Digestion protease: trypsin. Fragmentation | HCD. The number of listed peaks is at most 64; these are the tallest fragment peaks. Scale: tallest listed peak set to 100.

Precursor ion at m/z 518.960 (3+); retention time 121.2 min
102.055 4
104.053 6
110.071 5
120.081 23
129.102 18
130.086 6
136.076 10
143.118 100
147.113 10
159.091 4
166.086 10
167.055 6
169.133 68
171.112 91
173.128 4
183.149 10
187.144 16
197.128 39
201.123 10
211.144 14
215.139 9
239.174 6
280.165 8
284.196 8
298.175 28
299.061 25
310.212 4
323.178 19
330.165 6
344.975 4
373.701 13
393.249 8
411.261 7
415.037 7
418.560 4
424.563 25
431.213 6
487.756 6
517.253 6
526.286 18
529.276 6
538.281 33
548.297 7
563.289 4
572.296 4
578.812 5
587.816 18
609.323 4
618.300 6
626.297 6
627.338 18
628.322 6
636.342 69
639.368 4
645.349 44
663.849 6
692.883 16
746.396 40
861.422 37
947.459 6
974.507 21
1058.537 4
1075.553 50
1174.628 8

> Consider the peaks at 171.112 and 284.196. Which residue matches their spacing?
Delta = 113.084; match: leucine or isoleucine (L/I) (residue mass 113.084).

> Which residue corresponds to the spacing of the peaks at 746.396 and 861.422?
Taking the difference yields 115.026, in agreement with aspartate (D), residue mass 115.027.

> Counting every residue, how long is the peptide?
Peptide length = 14 residues.

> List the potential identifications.
AVLPVTLDTPMNRK
Reliability: 0.99

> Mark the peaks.
imm M 104.053, y1-H2O 129.102, y1-NH3 130.086, a2 143.118, y1 147.113, int PV-CO 169.133, b2 171.112, int VT-CO 173.128, int LP-CO 183.149, int TL-CO 187.144, int PV 197.128, int VT 201.123, int LP 211.144, int TL 215.139, int PVT-H2O 280.165, b3 284.196, int PVT 298.175, int VLP 310.212, y5^2+ 323.178, int TLD 330.165, y6^2+ 373.701, int LPVT 411.261, y11^3+ 424.563, y7^2+ 431.213, y8^2+ 487.756, int PVTLD 526.286, y9-H2O^2+ 529.276, y9^2+ 538.281, y4 548.297, y10-H2O^2+ 578.812, y10^2+ 587.816, y11-H2O^2+ 627.338, y5-NH3 628.322, y11^2+ 636.342, y5 645.349, y12^2+ 692.883, y6 746.396, y7 861.422, y8 974.507, y9-NH3 1058.537, y9 1075.553, y10 1174.628